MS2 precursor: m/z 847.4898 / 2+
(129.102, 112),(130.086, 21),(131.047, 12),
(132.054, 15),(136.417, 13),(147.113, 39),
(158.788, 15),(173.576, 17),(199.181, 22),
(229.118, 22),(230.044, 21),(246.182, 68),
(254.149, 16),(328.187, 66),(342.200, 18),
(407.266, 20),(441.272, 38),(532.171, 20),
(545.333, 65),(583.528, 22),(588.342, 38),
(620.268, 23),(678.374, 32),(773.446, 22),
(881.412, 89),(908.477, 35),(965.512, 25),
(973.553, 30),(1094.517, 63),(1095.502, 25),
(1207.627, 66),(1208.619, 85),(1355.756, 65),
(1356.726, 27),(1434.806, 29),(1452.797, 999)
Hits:
1. LKPPDGLTVLDGLEVK 90%
Modifications: none
Calculated monoisotopic mass: 1692.9662 Da
Mass error: -0.7 ppm
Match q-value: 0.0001
Protein: Structural maintenance of chromosomes protein (LOC113492451, A0A7E5VBM4)
Protein positions: 1053-1068
Organism: Trichoplusia ni
Measured neutral mass: 1692.965 Da
Labelled peaks: 129.10 -> y1-H2O, 130.09 -> y1-NH3, 147.11 -> y1, 229.12 -> internal-LD, 246.18 -> y2, 328.19 -> internal-VLD, 545.33 -> y5, 678.37 -> y13 2+, 773.45 -> y7, 973.55 -> y9, 1355.76 -> y13, 1434.81 -> y14-H2O, 1452.80 -> y14

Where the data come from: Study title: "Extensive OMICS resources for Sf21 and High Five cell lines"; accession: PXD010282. Organisms in this study: Spodoptera frugiperda and Trichoplusia ni. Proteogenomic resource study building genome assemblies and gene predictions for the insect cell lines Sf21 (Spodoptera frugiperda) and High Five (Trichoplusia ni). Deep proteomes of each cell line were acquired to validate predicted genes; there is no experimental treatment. Protease for the digest: trypsin. Peaks come from MaxQuant's processed lists, in which most multiply charged fragments are given as 1+.